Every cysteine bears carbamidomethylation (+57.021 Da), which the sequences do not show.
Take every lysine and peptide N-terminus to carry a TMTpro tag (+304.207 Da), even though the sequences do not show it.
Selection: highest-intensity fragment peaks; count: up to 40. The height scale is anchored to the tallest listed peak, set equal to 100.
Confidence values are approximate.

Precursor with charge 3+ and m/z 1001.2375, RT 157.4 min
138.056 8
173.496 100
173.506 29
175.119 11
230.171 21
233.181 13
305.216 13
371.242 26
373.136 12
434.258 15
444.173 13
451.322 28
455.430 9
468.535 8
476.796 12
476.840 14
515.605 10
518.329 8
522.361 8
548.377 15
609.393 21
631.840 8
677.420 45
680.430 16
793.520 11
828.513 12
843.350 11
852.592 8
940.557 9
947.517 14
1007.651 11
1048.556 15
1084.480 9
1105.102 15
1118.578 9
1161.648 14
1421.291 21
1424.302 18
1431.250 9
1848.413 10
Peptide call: ESQQNLNIDKDTTLLASAK - very strong, 99%
Modifications: only the fixed ones; Molecular formula: C111[13C]21H224N28[15N]6O43; Error: -0.2 ppm; Explained intensity: 31%; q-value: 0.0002; Order not fixed by the main ion series: S2-N7, I8-D9, K10-D11
Peak labels: y1 +K = 451.322, y2 +A = 522.361, y3 +S = 609.393, y4 +A = 680.430, y5 +L = 793.520, y7 +TL = 1007.651, y10++ +KDT = 828.513, b1 +E = 434.258, b7 = 1118.578, b11++ = 947.517, b13++ +TT = 1048.556, b14++ +L = 1105.102, b15++ +L = 1161.648, tag ion = 305.216

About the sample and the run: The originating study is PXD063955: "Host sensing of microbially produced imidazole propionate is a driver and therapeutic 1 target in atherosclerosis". The sample was obtained from Mus musculus. The digest was prepared with trypsin. Fragment spectra were generated by HCD and measured on Orbitrap Fusion.